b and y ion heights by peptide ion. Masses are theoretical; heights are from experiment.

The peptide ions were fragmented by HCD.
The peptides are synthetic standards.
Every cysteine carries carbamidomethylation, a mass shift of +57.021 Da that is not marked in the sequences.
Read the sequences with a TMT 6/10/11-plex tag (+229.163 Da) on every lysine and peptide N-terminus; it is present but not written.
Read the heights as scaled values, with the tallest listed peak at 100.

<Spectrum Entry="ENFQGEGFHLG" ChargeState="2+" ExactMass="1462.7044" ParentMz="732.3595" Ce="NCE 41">
<mass>189.123 326.182 359.213 473.251 620.324 748.383 805.404 934.447 991.463 1138.537</mass>
<ab>4 32 35 62 52 59 39 50 100 26</ab>
<annotation>"y2" "y3" "b1" "y4" "b3" "b4" "b5" "b6" "y9" "b8"</annotation>
</Spectrum>

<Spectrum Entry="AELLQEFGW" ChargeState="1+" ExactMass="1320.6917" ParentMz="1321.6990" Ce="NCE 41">
<mass>205.097 262.119 301.207 430.250 543.334 656.418 784.477 913.519</mass>
<ab>2 2 25 100 47 20 11 3</ab>
<annotation>"y1" "y2" "b1" "b2" "b3" "b4" "b5" "b6"</annotation>
</Spectrum>

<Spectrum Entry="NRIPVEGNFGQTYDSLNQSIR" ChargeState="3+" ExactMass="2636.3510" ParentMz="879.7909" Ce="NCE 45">
<mass>175.119 250.661 288.203 307.203 344.213 355.729 375.235 405.263 469.785 498.295 500.314 503.294 555.317 613.398 617.337 628.851 657.362 710.451 721.391 730.421 771.915 817.453 910.960 932.480 938.562 995.584 1095.543 1109.626 1196.591 1256.695 1313.716 1381.671 1528.739</mass>
<ab>82 40 15 5 24 13 20 11 32 24 54 15 54 11 24 12 24 4 15 18 6 100 5 35 18 12 26 29 21 6 8 7 2</ab>
<annotation>"y1" "b2++" "y2" "b3++" "b1" "b4++" "y3" "b5++" "b6++" "b7++" "b2" "y4" "b8++" "b3" "y5" "b9++" "b10++" "b4" "b11++" "y6" "b12++" "y7" "b14++" "y8" "b6" "b7" "y9" "b8" "y10" "b9" "b10" "y12" "y13"</annotation>
</Spectrum>

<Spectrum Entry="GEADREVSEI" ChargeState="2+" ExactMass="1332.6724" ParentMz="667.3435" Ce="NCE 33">
<mass>132.102 261.145 287.192 348.177 379.703 416.234 444.225 487.271 493.759 537.275 601.796 602.298 732.389 918.453 1047.495</mass>
<ab>5 4 5 7 19 18 25 9 14 16 100 96 53 14 2</ab>
<annotation>"y1" "y2" "b1" "y3" "b5++" "b2" "b6++" "b3" "b7++" "b8++" "b9++" "b4" "y6" "y8" "y9"</annotation>
</Spectrum>